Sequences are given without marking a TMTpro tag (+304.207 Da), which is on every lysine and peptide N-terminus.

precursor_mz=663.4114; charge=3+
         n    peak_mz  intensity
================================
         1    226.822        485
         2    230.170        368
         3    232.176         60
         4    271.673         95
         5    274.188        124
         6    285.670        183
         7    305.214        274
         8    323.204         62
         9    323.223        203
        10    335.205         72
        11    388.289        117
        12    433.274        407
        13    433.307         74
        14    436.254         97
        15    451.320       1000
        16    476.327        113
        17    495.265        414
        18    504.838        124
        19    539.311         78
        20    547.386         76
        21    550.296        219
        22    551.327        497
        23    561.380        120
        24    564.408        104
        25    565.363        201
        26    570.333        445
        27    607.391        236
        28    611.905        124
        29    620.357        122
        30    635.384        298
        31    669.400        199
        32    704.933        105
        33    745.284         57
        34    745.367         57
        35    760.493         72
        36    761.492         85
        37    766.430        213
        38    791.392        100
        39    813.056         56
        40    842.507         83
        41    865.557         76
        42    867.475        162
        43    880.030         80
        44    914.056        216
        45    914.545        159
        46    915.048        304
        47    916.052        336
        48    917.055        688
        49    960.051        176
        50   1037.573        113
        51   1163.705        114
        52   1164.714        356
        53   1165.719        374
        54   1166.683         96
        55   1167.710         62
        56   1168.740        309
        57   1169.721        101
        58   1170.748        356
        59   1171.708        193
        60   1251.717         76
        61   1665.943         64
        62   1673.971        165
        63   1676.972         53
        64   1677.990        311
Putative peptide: KTLGLTGEEK, 0.99
Modifications: only the fixed ones; Cleavages seen: 7 of 9; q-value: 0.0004; Neutral mass: 1987.212 Da; Stretches of unproven order: T2-L3, G7-E8
Interpreted peaks:
m/z 305.214: tag ion
m/z 433.307: y(1)-H2O
m/z 451.320: y(1)
m/z 476.327: b(3) 2+
m/z 504.838: b(4) 2+
m/z 561.380: b(5) 2+
m/z 611.905: b(6) 2+
m/z 704.933: b(8) 2+
m/z 766.430: y(4)
m/z 867.475: y(5)
m/z 1037.573: y(7)
m/z 1251.717: y(9)

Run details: Cleavage enzyme: trypsin. The spectra were recorded on Orbitrap Fusion Lumos.